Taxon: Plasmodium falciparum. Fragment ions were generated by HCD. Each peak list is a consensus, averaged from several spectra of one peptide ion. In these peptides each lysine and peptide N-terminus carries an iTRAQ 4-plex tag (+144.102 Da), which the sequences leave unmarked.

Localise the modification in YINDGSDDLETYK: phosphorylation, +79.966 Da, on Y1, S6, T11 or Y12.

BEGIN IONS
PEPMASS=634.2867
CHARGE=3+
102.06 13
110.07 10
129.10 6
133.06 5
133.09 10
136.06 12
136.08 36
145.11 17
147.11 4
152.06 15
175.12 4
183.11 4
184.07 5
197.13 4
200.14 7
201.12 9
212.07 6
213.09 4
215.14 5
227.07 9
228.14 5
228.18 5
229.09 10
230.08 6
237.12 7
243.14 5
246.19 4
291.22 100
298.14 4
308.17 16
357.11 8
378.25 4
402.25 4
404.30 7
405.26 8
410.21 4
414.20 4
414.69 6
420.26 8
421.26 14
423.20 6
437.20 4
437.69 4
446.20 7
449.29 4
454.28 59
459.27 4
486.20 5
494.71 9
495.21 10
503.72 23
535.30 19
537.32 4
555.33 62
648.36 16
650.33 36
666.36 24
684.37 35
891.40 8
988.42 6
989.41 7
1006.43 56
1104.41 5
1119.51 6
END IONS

The position is S6, as in YINDGS[+79.9663]DDLETYK. Agreement with b1+ at 308.17, b3+ at 535.30 and b4+ at 650.33 is found for S6 but not for Y1. There is a fit between y3+ at 555.33, y4+ at 684.37 and b8+ at 1104.41 and S6, and none between y3+ at 555.33, y4+ at 684.37 and b8+ at 1104.41 and T11. y2+ at 454.28, y3+ at 555.33 and y4+ at 684.37 will fit S6 but will not fit Y12.

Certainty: 99%
Peak assignments: 102.06: imm E; 136.08: imm Y; 145.11: intact tag; 200.14: IN-CO internal; 215.14: LE-CO internal; 228.14: IN internal; 230.08: ND internal; 243.14: LE internal; 291.22: y1+; 308.17: b1+; 421.26: b2+; 454.28: y2+; 535.30: b3+; 537.32: y3-H2O+; 555.33: y3+; 650.33: b4+; 666.36: y4-H2O+; 684.37: y4+; 891.40: b7-H3PO4+; 1006.43: b8-H3PO4+; 1104.41: b8+; 1119.51: b9-H3PO4+